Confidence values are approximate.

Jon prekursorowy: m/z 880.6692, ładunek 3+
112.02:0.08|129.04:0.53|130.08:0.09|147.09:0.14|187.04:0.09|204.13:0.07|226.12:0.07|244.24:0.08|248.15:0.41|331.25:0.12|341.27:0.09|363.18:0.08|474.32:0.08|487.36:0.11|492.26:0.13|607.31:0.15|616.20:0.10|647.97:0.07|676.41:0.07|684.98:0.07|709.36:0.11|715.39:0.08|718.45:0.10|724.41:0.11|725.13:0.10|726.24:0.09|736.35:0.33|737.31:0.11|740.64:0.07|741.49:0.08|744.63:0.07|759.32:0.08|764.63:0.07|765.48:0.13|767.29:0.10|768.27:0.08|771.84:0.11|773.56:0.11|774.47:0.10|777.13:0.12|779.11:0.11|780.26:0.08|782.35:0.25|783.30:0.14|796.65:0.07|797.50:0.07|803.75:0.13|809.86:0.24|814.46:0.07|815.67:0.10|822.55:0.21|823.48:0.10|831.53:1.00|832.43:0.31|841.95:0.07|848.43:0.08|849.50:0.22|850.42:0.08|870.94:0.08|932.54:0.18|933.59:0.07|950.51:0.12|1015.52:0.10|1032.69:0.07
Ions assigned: 147.09 is y1, 248.15 is y2, 363.18 is y3, 492.26 is y4, 607.31 is y5, 736.35 is y6, 849.50 is y7, 950.51 is y8, 331.25 is b3, 487.36 is b5, 244.24 is b5(2+), 831.53 is b8, 647.97 is b11(2+), 129.04 is y1-18, 474.32 is y4-18, 932.54 is y8-18, 814.46 is b8-17, 737.31 is y6 isotope, 832.43 is b8 isotope, 850.42 is y7 isotope, 933.59 is y8-18 isotope
Possible identities:
* KSDGVKESS(ph)ES(ph)T(ph)NTTIEDEDTK [0.15]
* KSDGVKESSES(ph)T(ph)NT(ph)TIEDEDTK [0.10]
* KSDGVKESS(ph)ES(ph)TNT(ph)TIEDEDTK [0.10]
* KSDGVKES(ph)SES(ph)T(ph)NTTIEDEDTK [0.10]
* none of these [0.55]
Localization is not certain.
Neutral mass: 2638.986 Da

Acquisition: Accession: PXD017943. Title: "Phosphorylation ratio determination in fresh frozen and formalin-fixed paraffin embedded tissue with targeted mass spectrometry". This sample is of Homo sapiens origin. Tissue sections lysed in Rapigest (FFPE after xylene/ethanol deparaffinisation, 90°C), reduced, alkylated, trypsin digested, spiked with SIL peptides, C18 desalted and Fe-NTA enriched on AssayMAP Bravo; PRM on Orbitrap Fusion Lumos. Experimental condition: material: fresh frozen brain tissue; clinical group: normal brain. Spectra were acquired on Orbitrap Fusion Lumos. Fragment masses are of low resolution, good to about 0.5 m/z.